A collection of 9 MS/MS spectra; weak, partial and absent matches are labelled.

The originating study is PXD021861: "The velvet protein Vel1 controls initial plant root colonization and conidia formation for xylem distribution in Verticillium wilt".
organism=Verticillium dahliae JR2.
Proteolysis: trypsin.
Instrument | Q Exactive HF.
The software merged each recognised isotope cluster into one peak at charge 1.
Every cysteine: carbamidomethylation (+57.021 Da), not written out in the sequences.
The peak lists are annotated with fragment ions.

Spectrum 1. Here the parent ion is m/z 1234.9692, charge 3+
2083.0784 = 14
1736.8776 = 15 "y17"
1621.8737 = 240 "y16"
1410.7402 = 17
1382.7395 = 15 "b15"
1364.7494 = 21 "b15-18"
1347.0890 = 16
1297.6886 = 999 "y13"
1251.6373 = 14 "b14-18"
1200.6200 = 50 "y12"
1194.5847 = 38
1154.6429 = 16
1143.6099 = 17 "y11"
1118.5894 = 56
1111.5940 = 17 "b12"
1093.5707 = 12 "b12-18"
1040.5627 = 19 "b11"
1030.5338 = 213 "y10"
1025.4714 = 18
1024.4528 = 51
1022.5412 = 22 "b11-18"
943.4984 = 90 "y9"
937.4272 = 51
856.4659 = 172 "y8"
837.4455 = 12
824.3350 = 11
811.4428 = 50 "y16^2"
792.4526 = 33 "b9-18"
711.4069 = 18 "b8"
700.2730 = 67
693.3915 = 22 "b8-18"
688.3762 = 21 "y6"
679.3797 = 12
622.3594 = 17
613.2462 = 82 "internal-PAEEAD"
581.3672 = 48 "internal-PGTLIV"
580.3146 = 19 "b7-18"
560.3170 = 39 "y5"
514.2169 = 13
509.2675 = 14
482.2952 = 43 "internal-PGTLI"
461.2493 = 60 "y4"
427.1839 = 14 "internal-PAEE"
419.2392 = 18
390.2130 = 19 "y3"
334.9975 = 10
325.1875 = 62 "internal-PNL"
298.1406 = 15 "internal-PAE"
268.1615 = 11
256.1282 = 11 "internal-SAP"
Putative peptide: ASAPGTLIVTEATGISPAEEADPNLPGISSPAQVAGWK
Est. probability: 0.90
Competing matches: nothing close
PTMs: none | Elemental formula: C163H260N42O56 | Mass error: +1.9 ppm | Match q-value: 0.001 | Residues whose order the peaks leave open: A1-I8, V9-E11, T13-I15, S16-A21, P23-L25, P31-A32, G36-K38

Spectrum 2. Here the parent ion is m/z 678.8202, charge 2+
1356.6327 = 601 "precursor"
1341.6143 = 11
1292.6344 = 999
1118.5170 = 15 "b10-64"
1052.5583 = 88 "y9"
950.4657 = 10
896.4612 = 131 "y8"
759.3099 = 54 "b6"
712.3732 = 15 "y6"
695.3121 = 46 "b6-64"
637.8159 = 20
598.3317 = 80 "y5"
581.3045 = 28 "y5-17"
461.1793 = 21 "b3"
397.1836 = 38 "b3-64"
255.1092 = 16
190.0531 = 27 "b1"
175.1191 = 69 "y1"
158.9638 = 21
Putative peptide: [Acetyl]-M[Oxidation]DRPSNPPTQR
Est. probability: 0.99
Competing matches: nothing close
PTMs: acetylation on the N-terminus and oxidation on M1 | Elemental formula: C54H89N19O20S | Mass error: +0.5 ppm | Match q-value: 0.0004 | Residues whose order the peaks leave open: P4-S5, P7-Q10

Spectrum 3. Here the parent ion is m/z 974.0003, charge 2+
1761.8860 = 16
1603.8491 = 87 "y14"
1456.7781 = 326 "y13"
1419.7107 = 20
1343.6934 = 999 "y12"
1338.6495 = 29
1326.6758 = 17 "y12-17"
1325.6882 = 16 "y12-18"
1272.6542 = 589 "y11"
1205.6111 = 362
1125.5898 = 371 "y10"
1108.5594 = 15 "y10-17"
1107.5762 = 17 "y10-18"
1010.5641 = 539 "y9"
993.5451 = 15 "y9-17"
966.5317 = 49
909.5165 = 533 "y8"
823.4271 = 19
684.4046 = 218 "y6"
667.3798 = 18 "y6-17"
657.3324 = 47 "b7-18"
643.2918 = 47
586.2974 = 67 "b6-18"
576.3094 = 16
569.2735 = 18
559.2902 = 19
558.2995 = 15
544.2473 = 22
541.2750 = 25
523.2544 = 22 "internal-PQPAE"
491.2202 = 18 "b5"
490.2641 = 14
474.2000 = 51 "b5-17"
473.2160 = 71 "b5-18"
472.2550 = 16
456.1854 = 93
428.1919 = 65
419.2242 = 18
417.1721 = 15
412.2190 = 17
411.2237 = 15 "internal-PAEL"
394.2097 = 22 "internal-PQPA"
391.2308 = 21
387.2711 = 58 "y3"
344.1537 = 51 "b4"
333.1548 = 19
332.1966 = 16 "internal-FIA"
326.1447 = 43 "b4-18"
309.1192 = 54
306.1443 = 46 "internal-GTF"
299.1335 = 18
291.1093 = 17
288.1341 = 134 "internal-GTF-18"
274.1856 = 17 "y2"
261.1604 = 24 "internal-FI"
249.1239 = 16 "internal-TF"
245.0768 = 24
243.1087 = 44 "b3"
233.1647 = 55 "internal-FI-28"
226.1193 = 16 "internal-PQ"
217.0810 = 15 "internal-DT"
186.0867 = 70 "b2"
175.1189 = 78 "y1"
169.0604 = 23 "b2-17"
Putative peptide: GQGTFIAFDTPQPAELVR
Est. probability: 0.99
Competing matches: nothing close
PTMs: none | Elemental formula: C88H135N23O27 | Mass error: -1.9 ppm | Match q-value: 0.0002 | Source protein: 4-aminobutyrate aminotransferase (BJF96_g9582, A0A2J8CPC2) | Species: Verticillium dahliae | Residues whose order the peaks leave open: G1-Q2, P11-Q12, P13-E15

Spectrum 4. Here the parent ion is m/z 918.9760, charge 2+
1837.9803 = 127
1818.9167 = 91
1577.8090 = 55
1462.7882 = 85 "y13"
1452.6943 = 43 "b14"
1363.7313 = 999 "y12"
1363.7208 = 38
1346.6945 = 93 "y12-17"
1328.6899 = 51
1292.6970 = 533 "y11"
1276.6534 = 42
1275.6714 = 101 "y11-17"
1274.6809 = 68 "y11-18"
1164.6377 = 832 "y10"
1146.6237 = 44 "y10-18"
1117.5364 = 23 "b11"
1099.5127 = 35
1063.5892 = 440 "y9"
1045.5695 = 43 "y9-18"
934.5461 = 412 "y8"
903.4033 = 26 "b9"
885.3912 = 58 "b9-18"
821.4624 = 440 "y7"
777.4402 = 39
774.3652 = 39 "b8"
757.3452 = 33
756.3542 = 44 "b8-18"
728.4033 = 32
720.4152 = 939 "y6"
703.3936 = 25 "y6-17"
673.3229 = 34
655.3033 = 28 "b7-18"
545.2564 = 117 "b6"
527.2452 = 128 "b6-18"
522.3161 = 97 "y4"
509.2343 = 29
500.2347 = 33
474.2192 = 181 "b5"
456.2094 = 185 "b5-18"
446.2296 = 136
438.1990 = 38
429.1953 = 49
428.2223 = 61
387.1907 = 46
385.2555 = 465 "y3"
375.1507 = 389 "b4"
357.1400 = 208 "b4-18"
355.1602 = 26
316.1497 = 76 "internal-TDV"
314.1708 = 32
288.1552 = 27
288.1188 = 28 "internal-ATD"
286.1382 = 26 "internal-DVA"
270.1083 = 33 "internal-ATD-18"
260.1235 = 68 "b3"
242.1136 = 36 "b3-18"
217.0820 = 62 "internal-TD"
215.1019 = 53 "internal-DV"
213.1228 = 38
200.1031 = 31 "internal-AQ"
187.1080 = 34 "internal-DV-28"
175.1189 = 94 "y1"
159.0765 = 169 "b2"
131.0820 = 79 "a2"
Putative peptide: SATDVAQTELTPTHPIR
Est. probability: 0.99
Competing matches: nothing close
PTMs: none | Elemental formula: C78H129N23O28 | Mass error: -0.2 ppm | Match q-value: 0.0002 | Source protein: 14-3-3 domain-containing protein (BJF96_g7438, A0A2J8BWQ1) | Species: Verticillium dahliae | Residues whose order the peaks leave open: S1-A2, P12-T13, P15-I16

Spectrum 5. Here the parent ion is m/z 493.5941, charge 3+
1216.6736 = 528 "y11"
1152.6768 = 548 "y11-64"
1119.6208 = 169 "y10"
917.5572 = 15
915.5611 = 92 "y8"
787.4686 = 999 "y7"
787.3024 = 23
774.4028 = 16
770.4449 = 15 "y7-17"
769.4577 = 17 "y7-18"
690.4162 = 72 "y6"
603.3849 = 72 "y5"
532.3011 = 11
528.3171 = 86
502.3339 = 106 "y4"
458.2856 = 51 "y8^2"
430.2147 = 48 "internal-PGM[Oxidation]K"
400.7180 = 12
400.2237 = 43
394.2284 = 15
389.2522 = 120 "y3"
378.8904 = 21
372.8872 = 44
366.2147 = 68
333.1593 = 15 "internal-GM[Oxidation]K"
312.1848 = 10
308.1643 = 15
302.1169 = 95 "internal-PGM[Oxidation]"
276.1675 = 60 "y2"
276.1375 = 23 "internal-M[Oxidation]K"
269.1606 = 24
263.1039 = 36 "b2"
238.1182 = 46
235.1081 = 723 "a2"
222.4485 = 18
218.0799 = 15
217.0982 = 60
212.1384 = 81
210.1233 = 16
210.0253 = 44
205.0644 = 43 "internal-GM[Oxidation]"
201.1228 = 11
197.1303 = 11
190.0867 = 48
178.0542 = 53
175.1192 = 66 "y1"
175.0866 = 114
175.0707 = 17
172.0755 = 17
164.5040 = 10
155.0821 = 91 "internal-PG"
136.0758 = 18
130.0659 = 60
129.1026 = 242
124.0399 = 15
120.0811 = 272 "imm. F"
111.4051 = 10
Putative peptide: DFPGM[Oxidation]KPSTLLTR
Est. probability: 0.99
Competing matches: nothing close
PTMs: oxidation on M5 | Elemental formula: C65H107N17O20S | Mass error: +0.4 ppm | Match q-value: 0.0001 | Residues whose order the peaks leave open: D1-F2, G4-M5

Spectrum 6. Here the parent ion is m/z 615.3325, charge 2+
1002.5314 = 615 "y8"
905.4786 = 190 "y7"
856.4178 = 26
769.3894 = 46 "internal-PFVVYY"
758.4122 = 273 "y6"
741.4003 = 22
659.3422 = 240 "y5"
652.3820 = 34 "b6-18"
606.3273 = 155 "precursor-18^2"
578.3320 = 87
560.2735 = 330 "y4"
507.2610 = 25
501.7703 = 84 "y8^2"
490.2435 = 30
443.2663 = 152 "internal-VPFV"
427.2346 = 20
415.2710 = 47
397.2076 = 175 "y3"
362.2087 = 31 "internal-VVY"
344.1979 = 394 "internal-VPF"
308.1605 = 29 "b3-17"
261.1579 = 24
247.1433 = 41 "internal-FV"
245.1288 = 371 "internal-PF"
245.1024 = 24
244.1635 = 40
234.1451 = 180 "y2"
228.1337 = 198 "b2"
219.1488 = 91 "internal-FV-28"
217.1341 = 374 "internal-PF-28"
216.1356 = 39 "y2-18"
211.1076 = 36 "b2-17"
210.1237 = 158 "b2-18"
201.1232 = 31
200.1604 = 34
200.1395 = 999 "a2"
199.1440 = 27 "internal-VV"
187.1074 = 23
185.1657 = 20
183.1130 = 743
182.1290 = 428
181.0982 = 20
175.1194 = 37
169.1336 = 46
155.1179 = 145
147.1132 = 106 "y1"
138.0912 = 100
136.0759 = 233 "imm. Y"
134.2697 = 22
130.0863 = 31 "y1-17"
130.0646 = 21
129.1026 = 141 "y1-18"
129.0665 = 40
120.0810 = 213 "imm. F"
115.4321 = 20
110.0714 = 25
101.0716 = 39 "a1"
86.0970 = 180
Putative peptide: QVPFVVYYSK
Est. probability: 0.99
Competing matches: nothing close
PTMs: none | Elemental formula: C61H88N12O15 | Mass error: +1.0 ppm | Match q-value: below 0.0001 | Residues whose order the peaks leave open: Q1-V2

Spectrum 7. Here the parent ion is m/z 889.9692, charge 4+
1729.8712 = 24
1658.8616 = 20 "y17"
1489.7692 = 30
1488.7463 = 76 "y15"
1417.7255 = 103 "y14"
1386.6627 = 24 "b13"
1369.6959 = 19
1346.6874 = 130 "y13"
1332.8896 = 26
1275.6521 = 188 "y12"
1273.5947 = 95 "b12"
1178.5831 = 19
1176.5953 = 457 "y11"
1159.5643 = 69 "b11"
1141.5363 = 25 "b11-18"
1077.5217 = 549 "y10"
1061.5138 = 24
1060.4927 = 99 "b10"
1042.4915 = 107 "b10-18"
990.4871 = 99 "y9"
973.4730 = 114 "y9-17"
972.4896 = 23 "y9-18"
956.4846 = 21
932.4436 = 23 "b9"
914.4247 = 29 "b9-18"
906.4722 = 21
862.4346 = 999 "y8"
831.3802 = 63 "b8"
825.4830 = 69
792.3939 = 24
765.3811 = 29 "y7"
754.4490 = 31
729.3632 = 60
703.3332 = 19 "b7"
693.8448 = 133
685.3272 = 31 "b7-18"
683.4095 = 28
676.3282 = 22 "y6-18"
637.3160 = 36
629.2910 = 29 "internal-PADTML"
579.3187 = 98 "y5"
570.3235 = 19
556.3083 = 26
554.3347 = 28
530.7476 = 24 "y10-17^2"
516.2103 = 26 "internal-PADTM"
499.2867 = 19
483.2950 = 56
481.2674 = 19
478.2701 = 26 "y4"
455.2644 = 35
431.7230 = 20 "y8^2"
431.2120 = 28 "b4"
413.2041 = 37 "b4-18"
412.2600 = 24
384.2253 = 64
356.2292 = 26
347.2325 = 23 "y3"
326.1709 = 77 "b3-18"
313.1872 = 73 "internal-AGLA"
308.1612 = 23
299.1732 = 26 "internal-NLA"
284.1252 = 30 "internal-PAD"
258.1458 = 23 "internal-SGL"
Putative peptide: ETLSSGQQTQVNLASGLIAGLAAAVVSQPADTMLSK
Est. probability: 0.99
Competing matches: nothing close
PTMs: none | Elemental formula: C151H258N42O54S | Mass error: +0.6 ppm | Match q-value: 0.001 | Source protein: Mitochondrial phosphate carrier protein (BJF96_g3924, A0AA45AMB1) | Species: Verticillium dahliae | Residues whose order the peaks leave open: E1-S4, S5-Q7, A14-A19, G20-L21, A30-D31, L34-K36

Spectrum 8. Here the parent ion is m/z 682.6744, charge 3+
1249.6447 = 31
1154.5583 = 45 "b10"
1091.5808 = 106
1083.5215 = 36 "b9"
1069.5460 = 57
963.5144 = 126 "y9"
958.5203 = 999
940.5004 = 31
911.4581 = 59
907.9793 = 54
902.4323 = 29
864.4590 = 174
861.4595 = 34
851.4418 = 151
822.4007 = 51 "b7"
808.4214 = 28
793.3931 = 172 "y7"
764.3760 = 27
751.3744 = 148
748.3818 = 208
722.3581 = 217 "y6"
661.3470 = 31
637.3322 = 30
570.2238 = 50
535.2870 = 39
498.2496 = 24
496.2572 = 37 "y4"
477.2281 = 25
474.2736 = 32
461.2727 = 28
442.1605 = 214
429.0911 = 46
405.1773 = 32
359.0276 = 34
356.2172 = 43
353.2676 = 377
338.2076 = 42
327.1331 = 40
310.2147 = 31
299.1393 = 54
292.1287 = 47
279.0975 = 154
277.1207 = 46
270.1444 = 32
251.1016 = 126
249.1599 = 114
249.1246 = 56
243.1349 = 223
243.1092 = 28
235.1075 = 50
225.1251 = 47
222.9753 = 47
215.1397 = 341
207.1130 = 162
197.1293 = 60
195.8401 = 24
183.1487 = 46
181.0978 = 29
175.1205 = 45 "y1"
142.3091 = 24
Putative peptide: AEHLEEIFNAVAPEHPSR
Est. probability: 0.75
Competing matches: nothing close

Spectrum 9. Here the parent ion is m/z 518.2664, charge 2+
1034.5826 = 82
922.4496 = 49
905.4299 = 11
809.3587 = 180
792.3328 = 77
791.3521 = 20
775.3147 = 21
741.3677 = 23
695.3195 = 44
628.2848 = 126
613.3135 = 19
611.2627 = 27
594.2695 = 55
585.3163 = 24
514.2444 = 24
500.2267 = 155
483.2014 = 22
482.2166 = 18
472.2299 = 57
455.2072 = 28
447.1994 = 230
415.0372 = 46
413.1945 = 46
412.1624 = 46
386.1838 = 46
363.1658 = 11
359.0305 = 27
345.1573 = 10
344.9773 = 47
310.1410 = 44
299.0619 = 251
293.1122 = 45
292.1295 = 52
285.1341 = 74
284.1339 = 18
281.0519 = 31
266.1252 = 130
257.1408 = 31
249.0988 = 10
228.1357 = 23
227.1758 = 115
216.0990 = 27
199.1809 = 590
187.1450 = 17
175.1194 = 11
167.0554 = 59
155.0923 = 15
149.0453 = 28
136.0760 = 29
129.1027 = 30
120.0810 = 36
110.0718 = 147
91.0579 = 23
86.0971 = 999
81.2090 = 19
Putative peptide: unassigned